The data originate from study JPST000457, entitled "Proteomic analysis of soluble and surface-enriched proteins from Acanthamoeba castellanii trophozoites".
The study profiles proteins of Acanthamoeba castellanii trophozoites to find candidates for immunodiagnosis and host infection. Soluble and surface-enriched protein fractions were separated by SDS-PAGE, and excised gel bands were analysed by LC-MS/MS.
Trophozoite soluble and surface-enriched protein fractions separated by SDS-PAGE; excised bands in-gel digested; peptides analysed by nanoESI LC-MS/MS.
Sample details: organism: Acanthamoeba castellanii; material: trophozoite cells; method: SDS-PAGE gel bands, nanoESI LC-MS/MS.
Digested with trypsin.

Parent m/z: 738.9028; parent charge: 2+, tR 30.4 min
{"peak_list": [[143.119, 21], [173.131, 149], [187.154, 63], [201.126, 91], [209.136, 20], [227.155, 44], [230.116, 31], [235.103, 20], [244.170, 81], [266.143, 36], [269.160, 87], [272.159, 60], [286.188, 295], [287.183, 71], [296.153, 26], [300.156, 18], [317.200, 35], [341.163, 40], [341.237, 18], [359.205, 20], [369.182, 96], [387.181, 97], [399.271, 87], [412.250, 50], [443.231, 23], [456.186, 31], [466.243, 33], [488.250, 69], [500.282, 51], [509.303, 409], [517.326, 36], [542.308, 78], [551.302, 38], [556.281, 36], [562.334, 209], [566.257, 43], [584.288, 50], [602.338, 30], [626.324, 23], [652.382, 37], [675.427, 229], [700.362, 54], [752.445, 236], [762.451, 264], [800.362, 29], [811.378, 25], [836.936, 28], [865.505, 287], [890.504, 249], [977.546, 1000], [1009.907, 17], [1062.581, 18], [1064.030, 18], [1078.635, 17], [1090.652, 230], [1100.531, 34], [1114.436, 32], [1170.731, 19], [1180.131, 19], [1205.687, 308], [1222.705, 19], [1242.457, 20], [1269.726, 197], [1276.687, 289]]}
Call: SIADLSQSIYIPR[Methyl] (90%)
Modified residues: methylation on R13
Formula: C66H109N17O21
Monoisotopic mass: 1475.7984 Da
Precursor mass error: -5.0 ppm
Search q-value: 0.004
Measured neutral mass: 1475.791 Da
Residues the ladder does not order: S1-I2, P12-R13
Peaks accounted for: y8 (977.546) | y2 (286.188) | y11 (1276.687) | y6 (762.451) | y7 (890.504) | y5 (675.427) | y4 (562.334) | a2 (173.131) | b4 (387.181) | b4-H2O (369.182) | b2 (201.126) | y2-NH3 (269.160) | y3 (399.271) | a3 (244.170) | b3 (272.159) | IAD internal (300.156)